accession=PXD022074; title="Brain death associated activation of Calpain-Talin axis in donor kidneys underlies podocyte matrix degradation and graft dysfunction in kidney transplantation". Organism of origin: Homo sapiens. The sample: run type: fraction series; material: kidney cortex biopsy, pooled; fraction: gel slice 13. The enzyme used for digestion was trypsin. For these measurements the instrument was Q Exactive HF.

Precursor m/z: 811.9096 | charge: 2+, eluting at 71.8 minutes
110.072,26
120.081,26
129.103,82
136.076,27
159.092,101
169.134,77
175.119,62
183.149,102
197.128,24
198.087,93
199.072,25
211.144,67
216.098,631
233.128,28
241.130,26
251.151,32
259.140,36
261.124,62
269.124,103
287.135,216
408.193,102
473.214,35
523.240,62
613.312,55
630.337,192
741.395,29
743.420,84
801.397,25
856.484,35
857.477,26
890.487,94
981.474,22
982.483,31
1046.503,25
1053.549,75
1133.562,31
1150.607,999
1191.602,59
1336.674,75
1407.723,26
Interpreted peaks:
1150.607	y9
216.098	b2
287.135	b3
630.337	y5
269.124	b3-H2O
408.193	internal PYF
183.149	internal LP-CO
159.092	imm(W)
890.487	y7
198.087	b2-H2O
743.420	y6
1053.549	y8
1336.674	y10
211.144	internal LP
175.119	y1
261.124	internal PY
613.312	y5-NH3
259.140	a3
473.214	b4
233.128	internal PY-CO
136.076	imm(Y)
120.081	imm(F)
1407.723	y11
199.072	b2-NH3
First choice: NTAWPYFLPMLNR
Confidence in the match: 0.99
Modified residues: none; Theoretical neutral mass: 1621.8075 Da; Matched intensity: 84%; Cleavages seen: 8 of 12; Source protein: V-type proton ATPase subunit H (ATP6V1H, Q9UI12); Position in protein: 120-132; Organism: Homo sapiens; Observed mass: 1621.805 Da